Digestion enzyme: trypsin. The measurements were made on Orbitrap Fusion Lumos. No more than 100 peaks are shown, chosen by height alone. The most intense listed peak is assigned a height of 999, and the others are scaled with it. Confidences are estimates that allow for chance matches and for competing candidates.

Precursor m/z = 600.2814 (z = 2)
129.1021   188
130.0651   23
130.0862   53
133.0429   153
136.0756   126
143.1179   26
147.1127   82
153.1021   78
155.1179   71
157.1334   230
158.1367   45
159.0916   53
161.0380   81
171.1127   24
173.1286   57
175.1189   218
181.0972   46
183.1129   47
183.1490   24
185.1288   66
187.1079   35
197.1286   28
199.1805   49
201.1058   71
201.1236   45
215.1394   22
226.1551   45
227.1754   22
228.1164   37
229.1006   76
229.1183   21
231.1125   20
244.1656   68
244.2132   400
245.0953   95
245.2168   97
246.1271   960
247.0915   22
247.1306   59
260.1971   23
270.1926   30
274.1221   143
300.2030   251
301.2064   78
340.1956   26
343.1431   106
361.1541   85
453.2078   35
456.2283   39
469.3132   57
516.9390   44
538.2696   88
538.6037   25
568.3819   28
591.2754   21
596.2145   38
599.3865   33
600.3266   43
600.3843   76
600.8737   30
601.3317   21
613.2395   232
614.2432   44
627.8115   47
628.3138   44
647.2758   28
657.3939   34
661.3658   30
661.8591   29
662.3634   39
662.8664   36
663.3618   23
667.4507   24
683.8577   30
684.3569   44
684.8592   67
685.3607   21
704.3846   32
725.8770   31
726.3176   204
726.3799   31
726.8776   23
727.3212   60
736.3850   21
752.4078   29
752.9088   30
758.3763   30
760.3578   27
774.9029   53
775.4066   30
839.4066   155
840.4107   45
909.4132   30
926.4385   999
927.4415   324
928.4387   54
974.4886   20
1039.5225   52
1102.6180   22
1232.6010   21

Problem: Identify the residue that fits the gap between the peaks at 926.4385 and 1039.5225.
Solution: Measured gap 113.0840 versus residue mass 113.0841: a match to leucine or isoleucine (L/I).

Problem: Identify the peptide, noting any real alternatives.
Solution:
1. C(cam)ISLIC(cam)YDR (confidence 0.99)

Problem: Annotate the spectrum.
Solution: 926.4385 y7, 246.1271 a2, 927.4415 y7 iso1, 613.2395 y4, 175.1189 y1, 726.3176 y5, 839.4066 y6, 133.0429 a1, 274.1221 b2, 136.0756 imm. Y, 343.1431 b3-H2O, 361.1541 b3, 727.3212 y5 iso1, 247.1306 a2 iso1, 173.1286 int. IS-CO, 928.4387 y7 iso2, 1039.5225 y8, 199.1805 int. LI-CO, 183.1129 int. IS-H2O, 840.4107 y6 iso1, 201.1236 int. IS, 614.2432 y4 iso1, 456.2283 b4-H2O, 596.2145 y4-NH3, 453.2078 y3, 909.4132 y7-NH3, 227.1754 int. LI, 591.2754 parent-H2O^2+

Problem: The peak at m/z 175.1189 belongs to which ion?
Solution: Assignment for m/z 175.1189: y1, i.e. the last residue (R), charge 1+.

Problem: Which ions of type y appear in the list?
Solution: y1, y3, y4, y5, y6, y7 and y8.

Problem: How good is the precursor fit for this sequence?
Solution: Calculated m/z 600.2810 implies an error of +0.7 ppm.

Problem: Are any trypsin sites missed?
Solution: No site was missed.